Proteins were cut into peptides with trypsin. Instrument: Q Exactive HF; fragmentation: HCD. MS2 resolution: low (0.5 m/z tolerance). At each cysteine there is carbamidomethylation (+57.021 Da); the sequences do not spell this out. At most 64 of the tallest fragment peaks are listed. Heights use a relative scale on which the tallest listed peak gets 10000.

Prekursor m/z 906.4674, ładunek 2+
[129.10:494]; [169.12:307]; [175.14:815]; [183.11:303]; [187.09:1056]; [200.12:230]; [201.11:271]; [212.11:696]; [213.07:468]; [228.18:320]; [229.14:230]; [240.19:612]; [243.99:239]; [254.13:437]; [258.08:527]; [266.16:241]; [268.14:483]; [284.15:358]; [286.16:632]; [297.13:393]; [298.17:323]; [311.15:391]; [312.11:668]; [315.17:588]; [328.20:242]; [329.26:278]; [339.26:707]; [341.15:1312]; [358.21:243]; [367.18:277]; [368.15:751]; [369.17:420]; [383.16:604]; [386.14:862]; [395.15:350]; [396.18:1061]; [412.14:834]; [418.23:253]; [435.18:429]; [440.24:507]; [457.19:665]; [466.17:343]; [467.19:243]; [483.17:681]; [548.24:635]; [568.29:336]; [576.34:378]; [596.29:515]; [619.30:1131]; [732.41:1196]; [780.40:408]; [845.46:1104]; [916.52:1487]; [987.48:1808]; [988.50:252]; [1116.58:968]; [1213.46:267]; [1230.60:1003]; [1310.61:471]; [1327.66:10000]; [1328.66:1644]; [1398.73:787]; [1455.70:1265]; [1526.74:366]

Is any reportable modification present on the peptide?
None.

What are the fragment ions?
m/z 169.12: b2-H2O
m/z 175.14: y1
m/z 187.09: b2
m/z 258.08: a3
m/z 268.14: b3-H2O
m/z 329.26: a4
m/z 339.26: b4-H2O
m/z 386.14: a5
m/z 396.18: b5-H2O
m/z 418.23: y3-NH3
m/z 435.18: y3
m/z 457.19: a6
m/z 548.24: y4
m/z 619.30: y5
m/z 732.41: y6
m/z 845.46: y7
m/z 916.52: y8
m/z 987.48: y9
m/z 988.50: y9 M+1
m/z 1116.58: y10
m/z 1230.60: y11
m/z 1310.61: y12-NH3
m/z 1327.66: y12
m/z 1328.66: y12 M+1
m/z 1398.73: y13
m/z 1455.70: y14
m/z 1526.74: y15

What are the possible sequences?
* EGVAGAPNEAALLALMER 99%

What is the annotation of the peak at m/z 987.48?
The peak at m/z 987.48 belongs to y9, i.e. the last 9 residues (AALLALMER), charge 1+.